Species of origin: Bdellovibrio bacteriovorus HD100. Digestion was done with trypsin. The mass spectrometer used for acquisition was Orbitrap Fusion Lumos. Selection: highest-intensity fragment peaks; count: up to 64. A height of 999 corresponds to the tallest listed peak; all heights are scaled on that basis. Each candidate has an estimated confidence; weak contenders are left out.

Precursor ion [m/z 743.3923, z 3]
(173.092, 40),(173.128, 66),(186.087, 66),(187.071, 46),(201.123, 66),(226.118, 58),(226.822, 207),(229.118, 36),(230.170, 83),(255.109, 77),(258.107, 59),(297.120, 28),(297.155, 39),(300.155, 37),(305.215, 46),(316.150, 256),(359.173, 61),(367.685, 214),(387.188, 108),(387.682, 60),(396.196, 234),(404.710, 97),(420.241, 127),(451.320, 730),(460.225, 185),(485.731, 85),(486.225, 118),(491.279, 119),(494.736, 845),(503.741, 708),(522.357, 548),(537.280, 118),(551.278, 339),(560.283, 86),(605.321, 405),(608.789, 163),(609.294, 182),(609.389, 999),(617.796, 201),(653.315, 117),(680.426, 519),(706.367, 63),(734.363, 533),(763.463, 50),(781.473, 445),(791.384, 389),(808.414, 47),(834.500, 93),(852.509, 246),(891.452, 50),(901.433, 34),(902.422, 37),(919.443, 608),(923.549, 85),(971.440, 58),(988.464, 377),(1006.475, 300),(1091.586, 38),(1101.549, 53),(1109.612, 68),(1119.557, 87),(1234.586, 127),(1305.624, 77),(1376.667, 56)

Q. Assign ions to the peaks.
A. {"y1": 451.320, "y2": 522.357, "y3": 609.389, "y4": 680.426, "y5": 781.473, "y6": 852.509, "y7": 923.549, "y9": 1109.612, "b1": 420.241, "b2": 491.279, "b3": 605.321, "b4": 734.363, "b5": 791.384, "b6": 919.443, "b7": 1006.475, "b8": 1119.557, "b9": 1234.586, "b10": 1305.624, "b11": 1376.667, "y5-H2O": 763.463, "y6-H2O": 834.500, "b6-H2O": 901.433, "b6-NH3": 902.422, "b7-H2O": 988.464, "b8-H2O": 1101.549, "a4": 706.367, "a6": 891.452, "int. AT": 173.092, "int. SI-CO": 173.128, "int. AN": 186.087, "int. EG": 187.071, "int. SI": 201.123, "int. ID": 229.118, "int. DAA": 258.107, "int. IDA": 300.155, "int. SID": 316.150, "int. SIDA": 387.188, "intact tag": 305.215}

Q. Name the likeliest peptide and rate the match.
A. [TMTpro]-DANEGQSIDAAATASAK[TMTpro] (99%)

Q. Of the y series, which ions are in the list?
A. y1, y2, y3, y4, y5, y6, y7 and y9.

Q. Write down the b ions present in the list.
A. b1, b2, b3, b4, b5, b6, b7, b8, b9, b10 and b11.